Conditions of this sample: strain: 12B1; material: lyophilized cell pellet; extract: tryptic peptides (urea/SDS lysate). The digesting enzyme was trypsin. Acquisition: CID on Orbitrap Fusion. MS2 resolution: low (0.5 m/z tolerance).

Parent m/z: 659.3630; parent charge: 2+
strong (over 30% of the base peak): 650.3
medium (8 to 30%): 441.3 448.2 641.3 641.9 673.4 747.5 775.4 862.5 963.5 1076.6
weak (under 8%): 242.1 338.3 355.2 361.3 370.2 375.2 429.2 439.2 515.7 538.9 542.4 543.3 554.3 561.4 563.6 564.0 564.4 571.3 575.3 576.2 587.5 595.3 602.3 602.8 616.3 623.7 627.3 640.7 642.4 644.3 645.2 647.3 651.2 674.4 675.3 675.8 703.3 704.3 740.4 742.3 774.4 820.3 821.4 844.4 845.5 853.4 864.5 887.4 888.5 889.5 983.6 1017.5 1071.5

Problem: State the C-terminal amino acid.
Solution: Residue: lysine (K).

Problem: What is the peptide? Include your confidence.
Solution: QLLTDGEISTLK [almost certain]

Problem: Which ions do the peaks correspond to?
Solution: 242.1 -> b2 | 338.3 -> b3-NH3 | 355.2 -> b3 | 361.3 -> y3 | 439.2 -> b4-NH3 | 448.2 -> y4 | 538.9 -> y10++ | 554.3 -> b5-NH3 | 561.4 -> y5 | 571.3 -> b5 | 650.3 -> precursor-H2O++ | 673.4 -> y6-NH3 | 674.4 -> y6-NH3 iso1 | 740.4 -> b7-NH3 | 747.5 -> y7 | 845.5 -> y8-NH3 | 853.4 -> b8-NH3 | 862.5 -> y8 | 963.5 -> y9 | 1076.6 -> y10

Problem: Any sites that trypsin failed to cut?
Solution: None.

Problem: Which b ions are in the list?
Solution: b2, b3 and b5.

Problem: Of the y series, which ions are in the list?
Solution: y3, y4, y5, y7, y8, y9 and y10.